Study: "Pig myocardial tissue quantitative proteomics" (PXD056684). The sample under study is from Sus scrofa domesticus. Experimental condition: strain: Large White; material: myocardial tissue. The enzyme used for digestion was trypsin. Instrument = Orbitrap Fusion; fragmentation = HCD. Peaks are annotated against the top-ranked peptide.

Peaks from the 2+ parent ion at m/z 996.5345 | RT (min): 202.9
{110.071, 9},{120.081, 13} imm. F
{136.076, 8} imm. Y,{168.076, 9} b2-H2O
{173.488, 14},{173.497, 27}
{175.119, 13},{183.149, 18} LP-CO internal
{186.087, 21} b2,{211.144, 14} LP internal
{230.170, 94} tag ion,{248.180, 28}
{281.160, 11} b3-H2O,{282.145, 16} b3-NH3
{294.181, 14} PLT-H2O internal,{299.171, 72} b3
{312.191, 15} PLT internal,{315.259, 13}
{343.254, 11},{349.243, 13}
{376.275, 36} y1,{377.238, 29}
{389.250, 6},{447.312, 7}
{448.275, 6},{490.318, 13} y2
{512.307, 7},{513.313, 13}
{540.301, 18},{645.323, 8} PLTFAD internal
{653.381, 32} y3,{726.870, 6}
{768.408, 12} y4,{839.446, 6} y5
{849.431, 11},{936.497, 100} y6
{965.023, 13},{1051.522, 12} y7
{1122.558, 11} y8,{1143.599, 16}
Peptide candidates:
1) QGLLPLTFADPADYNK[+229.1629] [99%]
Mods: a TMT 6/10/11-plex tag on K16 | Formula: C89[13C]4H143N20[15N]O27 | Monoisotopic mass: 1991.0567 Da | Precursor error: -1.1 ppm | Matched intensity: 67% | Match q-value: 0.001 | Observed mass: 1991.054 Da